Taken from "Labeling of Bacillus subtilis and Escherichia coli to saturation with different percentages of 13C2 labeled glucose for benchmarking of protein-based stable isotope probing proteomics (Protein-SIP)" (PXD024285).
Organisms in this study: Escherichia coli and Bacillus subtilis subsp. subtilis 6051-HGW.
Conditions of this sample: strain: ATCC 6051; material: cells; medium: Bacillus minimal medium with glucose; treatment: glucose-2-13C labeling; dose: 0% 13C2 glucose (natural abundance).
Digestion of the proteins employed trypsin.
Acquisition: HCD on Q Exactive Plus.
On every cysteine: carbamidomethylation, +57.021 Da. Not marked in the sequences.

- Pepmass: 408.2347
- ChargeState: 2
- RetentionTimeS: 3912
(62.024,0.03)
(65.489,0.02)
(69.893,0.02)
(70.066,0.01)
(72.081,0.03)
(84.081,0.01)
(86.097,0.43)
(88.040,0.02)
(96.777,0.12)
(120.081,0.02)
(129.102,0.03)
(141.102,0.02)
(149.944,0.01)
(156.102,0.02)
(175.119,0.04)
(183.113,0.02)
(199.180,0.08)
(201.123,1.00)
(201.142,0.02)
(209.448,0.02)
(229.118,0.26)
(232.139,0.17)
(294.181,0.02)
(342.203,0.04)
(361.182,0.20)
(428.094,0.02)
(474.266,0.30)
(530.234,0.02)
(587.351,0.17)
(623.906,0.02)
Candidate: DLLIEGR, confident, 98%
Modifications: none; Elemental formula: C35H62N10O12; Monoisotopic mass: 814.4549 Da; Matched intensity: 83%; Cleavages seen: 5 of 6; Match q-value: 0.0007; Organism: Bacillus subtilis
Assignments:
mz,ion
201.123,a2
86.097,imm(L/I)
474.266,y4
229.118,b2
361.182,y3
232.139,y2
587.351,y5
175.119,y1
342.203,b3
88.040,a1
294.181,y5^2